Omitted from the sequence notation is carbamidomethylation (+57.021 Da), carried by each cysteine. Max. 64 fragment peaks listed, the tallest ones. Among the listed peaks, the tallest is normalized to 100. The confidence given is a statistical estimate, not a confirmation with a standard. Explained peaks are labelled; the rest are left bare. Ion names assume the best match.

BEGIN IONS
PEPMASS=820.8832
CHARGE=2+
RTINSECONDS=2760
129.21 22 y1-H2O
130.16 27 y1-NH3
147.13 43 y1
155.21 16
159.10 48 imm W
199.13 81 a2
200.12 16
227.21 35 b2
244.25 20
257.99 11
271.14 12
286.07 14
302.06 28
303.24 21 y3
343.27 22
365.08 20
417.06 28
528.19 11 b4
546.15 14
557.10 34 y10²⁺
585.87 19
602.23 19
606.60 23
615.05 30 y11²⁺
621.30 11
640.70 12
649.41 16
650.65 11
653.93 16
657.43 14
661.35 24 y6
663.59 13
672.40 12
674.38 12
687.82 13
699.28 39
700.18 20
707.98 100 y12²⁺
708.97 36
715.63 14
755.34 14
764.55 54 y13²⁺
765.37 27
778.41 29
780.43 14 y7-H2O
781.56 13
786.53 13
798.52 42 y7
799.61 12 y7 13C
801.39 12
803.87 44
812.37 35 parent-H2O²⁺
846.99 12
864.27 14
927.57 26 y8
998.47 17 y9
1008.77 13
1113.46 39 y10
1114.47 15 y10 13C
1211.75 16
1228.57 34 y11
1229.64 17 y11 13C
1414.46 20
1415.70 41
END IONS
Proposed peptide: ILWDDAEHDENGVK
How sure: high, 99%
Mods: none | Chemical formula: C71H105N19O26 | Precursor mass error: +2.5 ppm | Precursor neutral mass: 1639.752 Da | Order taken from the database: D9-N11, G12-V13

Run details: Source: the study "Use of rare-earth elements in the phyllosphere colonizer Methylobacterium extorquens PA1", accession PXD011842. Sample origin: Methylorubrum extorquens PA1. Cells lysed in 8 M urea by sonication, reduced with TCEP, alkylated with iodoacetamide, trypsin-digested, C18-desalted; nanoLC on a 50 cm EASY-Spray C18 column, Orbitrap Fusion DDA top-speed with HCD and ion-trap MS2. Sample details: strain: PA1; material: bacterial cells. The digesting enzyme was trypsin. The spectra come from Orbitrap Fusion, and fragmentation was by HCD. Low-resolution MS/MS; allow 0.5 m/z on fragment masses.